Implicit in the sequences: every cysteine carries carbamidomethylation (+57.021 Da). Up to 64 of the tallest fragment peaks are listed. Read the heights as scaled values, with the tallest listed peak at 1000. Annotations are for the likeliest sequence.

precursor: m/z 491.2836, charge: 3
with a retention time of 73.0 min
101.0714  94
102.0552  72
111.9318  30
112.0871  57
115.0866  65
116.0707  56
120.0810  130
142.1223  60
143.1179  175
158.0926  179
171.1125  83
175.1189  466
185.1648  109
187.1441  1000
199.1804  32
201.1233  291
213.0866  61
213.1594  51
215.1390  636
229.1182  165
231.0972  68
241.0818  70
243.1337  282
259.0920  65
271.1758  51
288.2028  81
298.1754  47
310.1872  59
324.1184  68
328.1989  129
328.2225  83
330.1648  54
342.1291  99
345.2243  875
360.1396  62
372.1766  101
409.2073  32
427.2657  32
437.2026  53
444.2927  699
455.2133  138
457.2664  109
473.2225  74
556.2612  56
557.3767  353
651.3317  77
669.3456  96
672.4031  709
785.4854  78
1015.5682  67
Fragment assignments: 175.1189 is y1 +R, 288.2028 is y2 +L, 345.2243 is y3 +G, 444.2927 is y4 +V, 557.3767 is y5 +L, 672.4031 is y6 +D, 785.4854 is y7 +I, 1015.5682 is y9 +ET, 215.1390 is b2 +TI, 328.2225 is b3 +I, 457.2664 is b4 +E, 158.0926 is y1-NH3, 271.1758 is y2-NH3, 328.1989 is y3-NH3, 427.2657 is y4-NH3, 669.3456 is b6-H2O, 187.1441 is a2, 143.1179 is internal-GL-CO, 171.1125 is internal-GL, 185.1648 is internal-LV-CO, 201.1233 is internal-ID-CO, 213.0866 is internal-ET-H2O, 213.1594 is internal-LV, 229.1182 is internal-ID, 231.0972 is internal-ET, 241.0818 is internal-EE-H2O, 243.1337 is internal-IE, 259.0920 is internal-EE, 330.1648 is internal-TID, 342.1291 is internal-EET-H2O, 360.1396 is internal-EET, 372.1766 is internal-IEE, 473.2225 is internal-IEET, 102.0552 is imm. E, 112.0871 is imm. R-NH3
Peptide call: TIIEETIDLVGLR
ID confidence: secure
Chemical formula: C65H114N16O22 | Backbone bonds with an ion: 10 of 12 | Taxon: Synechococcus elongatus | Measured neutral mass: 1470.829 Da

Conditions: Species sampled: Synechococcus elongatus PCC 7942 = FACHB-805. Experimental condition: strain: PCC 7942; material: isolated thylakoid membranes; genotype: wild type; medium: BG11; treatment: growth light (40 µmol photons m-2 s-1); time: 14 days. Proteolysis: trypsin. Instrument = Q Exactive.